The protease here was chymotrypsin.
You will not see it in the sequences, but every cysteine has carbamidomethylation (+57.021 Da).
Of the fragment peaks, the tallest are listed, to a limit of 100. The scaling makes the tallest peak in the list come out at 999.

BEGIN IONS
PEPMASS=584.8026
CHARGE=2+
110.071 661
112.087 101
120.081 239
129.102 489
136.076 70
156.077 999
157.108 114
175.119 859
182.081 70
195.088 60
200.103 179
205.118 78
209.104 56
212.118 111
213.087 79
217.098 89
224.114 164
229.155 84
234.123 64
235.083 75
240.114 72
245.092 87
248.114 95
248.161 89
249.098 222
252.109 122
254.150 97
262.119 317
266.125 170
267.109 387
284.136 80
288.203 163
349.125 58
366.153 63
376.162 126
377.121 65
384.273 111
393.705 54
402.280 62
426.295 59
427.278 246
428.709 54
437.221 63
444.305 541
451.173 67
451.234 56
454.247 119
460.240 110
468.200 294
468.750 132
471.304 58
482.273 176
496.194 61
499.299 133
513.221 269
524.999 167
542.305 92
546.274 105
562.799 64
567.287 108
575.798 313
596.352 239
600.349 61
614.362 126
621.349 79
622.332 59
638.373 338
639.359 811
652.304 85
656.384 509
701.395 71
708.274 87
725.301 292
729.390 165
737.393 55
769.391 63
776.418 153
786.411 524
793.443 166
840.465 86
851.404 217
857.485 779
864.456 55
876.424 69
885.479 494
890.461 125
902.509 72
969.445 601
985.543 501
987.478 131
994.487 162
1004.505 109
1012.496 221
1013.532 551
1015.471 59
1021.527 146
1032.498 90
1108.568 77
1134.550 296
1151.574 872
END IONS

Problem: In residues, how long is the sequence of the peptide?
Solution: Length: 9 residues.

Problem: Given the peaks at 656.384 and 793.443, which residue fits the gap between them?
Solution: The gap equals 137.059 and corresponds to histidine (H), which has a residue mass of 137.059.

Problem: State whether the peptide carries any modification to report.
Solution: None to report.

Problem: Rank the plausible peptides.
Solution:
  FNNHPDLRR (99%)

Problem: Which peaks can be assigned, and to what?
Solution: 110.07 [immonium H] | 112.09 [immonium R-17] | 120.08 [immonium F] | 157.11 [y1-18] | 175.12 [y1] | 234.12 [a2] | 245.09 [b2-17] | 262.12 [b2] | 366.15 [internal-NNH] | 376.16 [b3] | 426.30 [y3-18] | 427.28 [y3-17] | 444.31 [y3] | 454.25 [y7(2+)] | 482.27 [internal-PDLR] | 496.19 [b4-17] | 513.22 [b4] | 542.31 [y4-17] | 575.80 [precursor-18(2+)] | 638.37 [y5-18] | 639.36 [y5-17] | 656.38 [y5] | 708.27 [b6-17] | 725.30 [b6] | 776.42 [y6-17] | 793.44 [y6] | 890.46 [y7-17] | 994.49 [b8] | 1004.51 [y8-17] | 1021.53 [y8]

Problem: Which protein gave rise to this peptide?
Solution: NADH dehydrogenase [ubiquinone] iron-sulfur protein 3, mitochondrial (nuo-2, Q86NC2), residues 175 to 183.

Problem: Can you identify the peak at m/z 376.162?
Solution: That's b3 at m/z 376.162, in other words the first 3 residues (FNN), charge 1+.